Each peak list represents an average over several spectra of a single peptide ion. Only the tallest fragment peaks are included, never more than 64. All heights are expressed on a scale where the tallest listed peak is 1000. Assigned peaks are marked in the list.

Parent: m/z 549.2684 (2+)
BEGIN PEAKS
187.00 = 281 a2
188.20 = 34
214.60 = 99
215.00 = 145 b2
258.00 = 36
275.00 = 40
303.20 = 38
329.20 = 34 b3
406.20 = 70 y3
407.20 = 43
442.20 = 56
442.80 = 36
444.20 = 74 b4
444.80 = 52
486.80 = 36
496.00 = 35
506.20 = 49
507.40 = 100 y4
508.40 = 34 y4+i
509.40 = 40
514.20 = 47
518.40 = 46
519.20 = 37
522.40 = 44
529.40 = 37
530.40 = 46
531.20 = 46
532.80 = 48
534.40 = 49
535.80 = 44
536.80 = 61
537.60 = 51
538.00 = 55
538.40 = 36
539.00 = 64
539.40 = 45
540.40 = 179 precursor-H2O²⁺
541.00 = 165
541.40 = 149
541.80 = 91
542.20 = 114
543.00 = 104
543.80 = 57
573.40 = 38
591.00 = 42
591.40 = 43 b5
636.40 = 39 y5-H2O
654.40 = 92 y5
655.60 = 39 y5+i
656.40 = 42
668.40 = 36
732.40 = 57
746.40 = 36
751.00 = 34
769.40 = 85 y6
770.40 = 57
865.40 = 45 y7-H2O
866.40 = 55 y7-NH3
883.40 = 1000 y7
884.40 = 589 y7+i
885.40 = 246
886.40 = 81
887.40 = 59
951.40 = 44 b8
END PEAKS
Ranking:
#1 TINDFTMQK [high]
Mods: none | Molecular formula: C47H76N12O16S | Monoisotopic mass: 1096.5223 Da | Bonds covered: 6 of 8

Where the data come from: The specimen is from Danio rerio. The peptide ions were fragmented by CID. The fragment scans are low resolution (about ±0.5 m/z).